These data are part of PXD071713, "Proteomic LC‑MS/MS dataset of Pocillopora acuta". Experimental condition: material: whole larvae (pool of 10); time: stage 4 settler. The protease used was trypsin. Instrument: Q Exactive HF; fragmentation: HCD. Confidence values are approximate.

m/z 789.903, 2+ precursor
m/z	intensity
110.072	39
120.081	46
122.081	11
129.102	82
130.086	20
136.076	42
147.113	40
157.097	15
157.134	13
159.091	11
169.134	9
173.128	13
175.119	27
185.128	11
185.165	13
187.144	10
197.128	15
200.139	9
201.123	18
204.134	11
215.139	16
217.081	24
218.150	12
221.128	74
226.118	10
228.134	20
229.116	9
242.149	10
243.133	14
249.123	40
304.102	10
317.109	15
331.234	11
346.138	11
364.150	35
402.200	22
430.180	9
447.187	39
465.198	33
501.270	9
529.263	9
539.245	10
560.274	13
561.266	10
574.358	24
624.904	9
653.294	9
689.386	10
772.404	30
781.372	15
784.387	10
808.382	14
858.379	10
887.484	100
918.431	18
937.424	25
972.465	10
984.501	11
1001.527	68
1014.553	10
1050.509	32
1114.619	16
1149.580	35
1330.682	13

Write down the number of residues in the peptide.
The peptide is 15 residues long.

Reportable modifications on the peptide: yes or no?
Modifications to report: none.

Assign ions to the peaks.
887.484: y9
129.102: y1-H2O
221.128: a2
1001.527: y10
120.081: Imm-F
147.113: y1
249.123: b2
447.187: b4-H2O
364.150: b3
465.198: b4
217.081: int(DT)
574.358: y6
130.086: y1-NH3
228.134: int(IN)
201.123: y2-NH3
1114.619: y11
215.139: int(TI)
197.128: int(TI-H2O)
560.274: b5-H2O
157.134: int(LA-CO)
1330.682: y13
218.150: y2
346.138: b3-H2O
185.128: int(LA)
984.501: y10-NH3
331.234: y3
187.144: int(TI-CO)
689.386: y7
200.139: y2-H2O
501.270: y10 2+

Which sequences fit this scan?
TFDTINPTDGSVLAK
Certainty: near certain

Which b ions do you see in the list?
b2, b3 and b4.

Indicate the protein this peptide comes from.
10-formyltetrahydrofolate dehydrogenase (pdam_00003300, A0A3M6TI13, Pocillopora damicornis), residues 462 to 476 (other genes whose proteins hold it: 1).

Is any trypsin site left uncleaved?
No missed sites.